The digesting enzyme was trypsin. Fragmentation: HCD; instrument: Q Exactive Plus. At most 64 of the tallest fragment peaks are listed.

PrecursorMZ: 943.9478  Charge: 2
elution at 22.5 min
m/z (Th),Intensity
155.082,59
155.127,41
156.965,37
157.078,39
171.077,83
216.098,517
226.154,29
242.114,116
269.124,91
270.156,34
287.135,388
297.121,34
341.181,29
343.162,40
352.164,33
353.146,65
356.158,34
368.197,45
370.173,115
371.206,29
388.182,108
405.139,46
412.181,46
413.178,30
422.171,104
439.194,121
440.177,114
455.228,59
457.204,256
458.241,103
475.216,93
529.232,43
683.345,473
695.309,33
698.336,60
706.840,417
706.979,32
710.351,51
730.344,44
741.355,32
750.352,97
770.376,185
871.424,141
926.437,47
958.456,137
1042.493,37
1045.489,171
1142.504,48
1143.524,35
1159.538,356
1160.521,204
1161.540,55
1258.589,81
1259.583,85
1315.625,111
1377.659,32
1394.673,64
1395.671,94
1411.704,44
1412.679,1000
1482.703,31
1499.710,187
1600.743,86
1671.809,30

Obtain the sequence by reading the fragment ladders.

In neutral form, the 2+ precursor at m/z 943.9478 has a mass of 1885.881 Da.

The y ions, taken from the C-terminus, build up from water plus a proton (19.018):
y1 155.127: +136.109 = K(+8.01)
y2 270.156: +115.029 = D
y3 371.206: +101.050 = T
y4 458.241: +87.035 = S
y6 683.345: +225.104 = a mass that would fit P + Q
y7 770.376: +87.031 = S
y8 871.424: +101.048 = T
y9 958.456: +87.032 = S
y10 1045.489: +87.033 = S
y11 1159.538: +114.049 = N
y12 1258.589: +99.051 = V
y13 1315.625: +57.036 = G
y14 1412.679: +97.054 = P
y15 1499.710: +87.031 = S
y16 1600.743: +101.033 = T
What is left from the last y ion to MH+: 286.15 = a gap that this step does not resolve

b series | from N-terminus | start H+ (1.007):
b2 216.098: +215.091 = a mass that would fit N + T, or Q + S
b3 287.135: +71.037 = A
b4 388.182: +101.047 = T
b5 475.216: +87.034 = S

Combined: <gap 215.091>ATSPGVNSSTS<gap 225.104>STDK[Label:13C(6)15N(2)]. These steps give only the mass of each gap.

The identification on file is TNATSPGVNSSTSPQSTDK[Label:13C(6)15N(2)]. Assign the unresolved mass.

TN accounts for the 215.091 gap (calc. 215.091).
PQ accounts for the 225.104 gap (calc. 225.111).
Total: 1885.874 Da calculated, 1885.881 Da from the precursor.

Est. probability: 99%
Ion assignments: 155.13 (y1), 270.16 (y2), 371.21 (y3), 458.24 (y4), 683.35 (y6), 770.38 (y7), 871.42 (y8), 958.46 (y9), 1045.49 (y10), 1159.54 (y11), 1258.59 (y12), 1315.63 (y13), 1412.68 (y14), 706.84 (y14++), 1499.71 (y15), 750.35 (y15++), 1600.74 (y16), 1671.81 (y17), 216.10 (b2), 287.14 (b3), 388.18 (b4), 475.22 (b5), 1142.50 (y11-NH3), 1394.67 (y14-H2O), 698.34 (y14-NH3++), 741.36 (y15-H2O++), 269.12 (b3-H2O), 370.17 (b4-H2O), 457.20 (b5-H2O), 710.35 (b8-H2O), 155.08 (int. PG), 242.11 (int. SPG), 341.18 (int. SPGV), 343.16 (int. TSPG), 455.23 (int. PGVNS), 1259.58 (y12 isotope), 1395.67 (y14-H2O isotope)